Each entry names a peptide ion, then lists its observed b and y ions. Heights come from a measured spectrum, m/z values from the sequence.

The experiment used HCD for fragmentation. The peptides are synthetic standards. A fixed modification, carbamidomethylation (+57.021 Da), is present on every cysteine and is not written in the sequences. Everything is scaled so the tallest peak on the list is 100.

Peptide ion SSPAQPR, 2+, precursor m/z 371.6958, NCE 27
#1 284.664; 100 y5++
#2 568.320; 55 y5+
#3 471.267; 24 y4+
#4 400.230; 13 y3+
#5 175.071; 11 b2+
#6 272.172; 8 y2+
#7 175.119; 2 y1+
#8 328.180; 2 y6++

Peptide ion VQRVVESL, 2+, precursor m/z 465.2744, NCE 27
#1 711.415; 100 b6+
#2 219.134; 64 y2+
#3 798.447; 47 b7+
#4 582.372; 44 b5+
#5 132.102; 41 y1+
#6 702.414; 20 y6+
#7 483.304; 16 b4+
#8 830.473; 16 y7+
#9 356.211; 9 b6++
#10 384.235; 9 b3+
#11 399.727; 9 b7++
#12 228.134; 5 b2+
#13 291.690; 4 b5++
#14 348.177; 4 y3+
#15 242.156; 3 b4++

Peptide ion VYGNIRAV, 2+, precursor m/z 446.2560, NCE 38
#1 629.373; 100 y6+
#2 792.436; 42 y7+
#3 572.352; 8 y5+
#4 458.309; 7 y4+
#5 345.224; 6 y3+
#6 263.139; 3 b2+
#7 118.086; 2 y1+
#8 189.123; 1 y2+